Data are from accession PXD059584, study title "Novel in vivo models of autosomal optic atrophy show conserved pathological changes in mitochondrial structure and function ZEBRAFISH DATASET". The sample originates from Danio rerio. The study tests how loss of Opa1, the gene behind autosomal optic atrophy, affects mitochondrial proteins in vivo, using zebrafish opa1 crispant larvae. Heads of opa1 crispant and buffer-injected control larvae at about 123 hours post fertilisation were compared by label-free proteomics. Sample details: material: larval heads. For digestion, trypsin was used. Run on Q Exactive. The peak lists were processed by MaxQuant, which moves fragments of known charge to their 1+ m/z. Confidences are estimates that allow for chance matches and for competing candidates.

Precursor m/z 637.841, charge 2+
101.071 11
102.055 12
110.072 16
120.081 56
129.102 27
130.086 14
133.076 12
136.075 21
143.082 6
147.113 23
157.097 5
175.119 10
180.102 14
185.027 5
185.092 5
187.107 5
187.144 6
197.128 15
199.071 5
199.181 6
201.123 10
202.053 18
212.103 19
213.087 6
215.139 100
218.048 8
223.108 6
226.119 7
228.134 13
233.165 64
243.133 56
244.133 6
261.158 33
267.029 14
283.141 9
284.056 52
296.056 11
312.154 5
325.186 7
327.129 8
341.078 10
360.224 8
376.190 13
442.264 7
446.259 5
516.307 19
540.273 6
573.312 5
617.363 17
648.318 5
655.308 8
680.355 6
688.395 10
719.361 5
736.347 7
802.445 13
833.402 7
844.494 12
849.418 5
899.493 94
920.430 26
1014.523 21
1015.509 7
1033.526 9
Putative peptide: LFDPNATGVVNK
P(correct): 0.99
Elemental formula: C57H91N15O18
Matched intensity: 43%
Bond coverage: 9 of 11
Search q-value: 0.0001
Taxon: Danio rerio
Identified fragments: 147.11 y1 | 360.22 y3 | 516.31 y5 | 617.36 y6 | 688.40 y7 | 802.45 y8 | 899.49 y9 | 261.16 b2 | 376.19 b3 | 1014.52 b10 | 129.10 y1-18 | 130.09 y1-17 | 244.13 y2-17 | 442.26 y4-17 | 233.17 a2 | 283.14 internal PNA | 327.13 internal DPN | 540.27 internal PNATGV | 120.08 Imm-F